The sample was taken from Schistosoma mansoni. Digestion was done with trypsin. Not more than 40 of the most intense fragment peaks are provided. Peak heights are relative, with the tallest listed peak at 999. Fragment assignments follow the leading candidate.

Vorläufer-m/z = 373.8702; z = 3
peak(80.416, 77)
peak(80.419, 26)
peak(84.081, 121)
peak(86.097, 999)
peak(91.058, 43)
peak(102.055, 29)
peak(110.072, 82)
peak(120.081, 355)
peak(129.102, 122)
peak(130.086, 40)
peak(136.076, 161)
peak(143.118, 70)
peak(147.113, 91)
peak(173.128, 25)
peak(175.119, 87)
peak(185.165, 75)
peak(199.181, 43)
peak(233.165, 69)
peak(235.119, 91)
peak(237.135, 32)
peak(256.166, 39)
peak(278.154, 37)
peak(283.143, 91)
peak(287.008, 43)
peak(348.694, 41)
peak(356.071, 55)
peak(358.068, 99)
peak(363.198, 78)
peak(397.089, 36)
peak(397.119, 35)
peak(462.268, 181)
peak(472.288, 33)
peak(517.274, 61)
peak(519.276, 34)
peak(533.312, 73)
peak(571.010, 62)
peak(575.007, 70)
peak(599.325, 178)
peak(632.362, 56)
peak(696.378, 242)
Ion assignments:
immonium L/I 86.097
immonium H 110.072
immonium F 120.081
immonium Y 136.076
y1 175.119
a2 233.165
int(PH) 235.119
int(HV) 237.135
y6(2+) 348.694
y3 363.198
y4 462.268
y5 599.325
y6 696.378
Proposed sequence: IFYPHVTSR
Certainty: very strong
PTMs: none; Theoretical neutral mass: 1118.5873 Da; Mass error: +1.3 ppm; Matched intensity: 62%; Cleavages seen: 5 of 8; Organism: Schistosoma mansoni; Neutral mass: 1118.589 Da; Order not fixed by the main ion series: I1-Y3, T7-S8